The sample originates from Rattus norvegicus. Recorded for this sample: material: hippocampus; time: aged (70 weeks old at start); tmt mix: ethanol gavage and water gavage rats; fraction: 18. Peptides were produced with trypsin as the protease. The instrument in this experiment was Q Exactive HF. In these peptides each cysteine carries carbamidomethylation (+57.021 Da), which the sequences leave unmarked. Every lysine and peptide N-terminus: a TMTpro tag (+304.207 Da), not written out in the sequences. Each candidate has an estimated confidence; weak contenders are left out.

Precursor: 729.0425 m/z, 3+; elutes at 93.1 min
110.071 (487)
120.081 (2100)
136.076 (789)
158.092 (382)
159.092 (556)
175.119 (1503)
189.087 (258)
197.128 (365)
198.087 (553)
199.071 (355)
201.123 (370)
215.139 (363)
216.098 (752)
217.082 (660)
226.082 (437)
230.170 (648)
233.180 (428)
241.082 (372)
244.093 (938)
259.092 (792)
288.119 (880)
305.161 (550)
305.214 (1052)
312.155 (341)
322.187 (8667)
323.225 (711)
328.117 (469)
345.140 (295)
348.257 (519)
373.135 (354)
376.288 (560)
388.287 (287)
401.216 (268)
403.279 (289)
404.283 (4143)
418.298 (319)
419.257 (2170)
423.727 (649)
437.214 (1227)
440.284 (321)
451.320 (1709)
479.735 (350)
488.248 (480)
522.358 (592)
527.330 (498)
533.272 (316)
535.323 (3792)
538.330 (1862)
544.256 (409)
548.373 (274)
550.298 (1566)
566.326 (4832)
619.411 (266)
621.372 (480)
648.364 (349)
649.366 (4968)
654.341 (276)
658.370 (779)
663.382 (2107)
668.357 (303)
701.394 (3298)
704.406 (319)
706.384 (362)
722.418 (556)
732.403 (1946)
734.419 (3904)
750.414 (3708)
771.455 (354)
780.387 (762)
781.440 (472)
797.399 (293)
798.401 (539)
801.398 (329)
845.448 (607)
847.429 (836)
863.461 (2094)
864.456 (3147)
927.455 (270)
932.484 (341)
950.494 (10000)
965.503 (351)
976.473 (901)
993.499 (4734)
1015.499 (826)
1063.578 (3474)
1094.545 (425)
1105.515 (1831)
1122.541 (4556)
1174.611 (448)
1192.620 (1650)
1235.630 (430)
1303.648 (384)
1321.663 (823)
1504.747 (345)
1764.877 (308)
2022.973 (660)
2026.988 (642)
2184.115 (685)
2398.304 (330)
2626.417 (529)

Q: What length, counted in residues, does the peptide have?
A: Its length is 16 residues.

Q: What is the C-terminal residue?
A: R, that is, arginine.

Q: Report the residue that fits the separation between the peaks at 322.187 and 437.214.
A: Delta = 115.027; match: aspartate (D) (residue mass 115.027).

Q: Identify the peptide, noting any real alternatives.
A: VMNTNEEISEAILDFR (near certain)

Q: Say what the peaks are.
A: y1+ = 175.119 | y2+ = 322.187 | y3+ = 437.214 | y4+ = 550.298 | y5+ = 663.382 | y6+ = 734.419 | y7+ = 863.461 | y8+ = 950.494 | y9+ = 1063.578 | y10+ = 1192.620 | y11+ = 1321.663 | b1+ = 404.283 | b2+ = 535.323 | b3+ = 649.366 | b4+ = 750.414 | b5+ = 864.456 | b6+ = 993.499 | b7+ = 1122.541 | b8+ = 1235.630 | y1-NH3+ = 158.092 | y2-NH3+ = 305.161 | y4-NH3+ = 533.272 | y7-H2O+ = 845.448 | y8-H2O+ = 932.484 | y10-H2O+ = 1174.611 | y11-H2O+ = 1303.648 | b4-H2O+ = 732.403 | b5-NH3+ = 847.429 | b6-NH3+ = 976.473 | b7-NH3+ = 1105.515 | a1+ = 376.288 | a3+ = 621.372 | a4+ = 722.418 | a6+ = 965.503 | a7+ = 1094.545 | internal-SE-CO = 189.087 | internal-NT-H2O = 198.087 | internal-SE-H2O = 199.071 | internal-IS = 201.123 | internal-NT = 216.098 | internal-SE = 217.082 | internal-NE-H2O = 226.082 | internal-EE-H2O = 241.082 | internal-NE = 244.093 | internal-EE = 259.092 | internal-SEA = 288.119 | internal-TNE = 345.140 | internal-NEE = 373.135 | imm. F = 120.081 | cleaved tag = 305.214

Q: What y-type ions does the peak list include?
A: y1, y2, y3, y4, y5, y6, y7, y8, y9, y10 and y11.

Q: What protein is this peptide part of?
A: Pirin (Pir, Q5M827), residues 257 to 272.

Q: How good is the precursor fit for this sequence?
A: The theoretical value, m/z 729.0425, yields a relative error of 0.0 ppm.

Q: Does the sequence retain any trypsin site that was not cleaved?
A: The peptide contains none.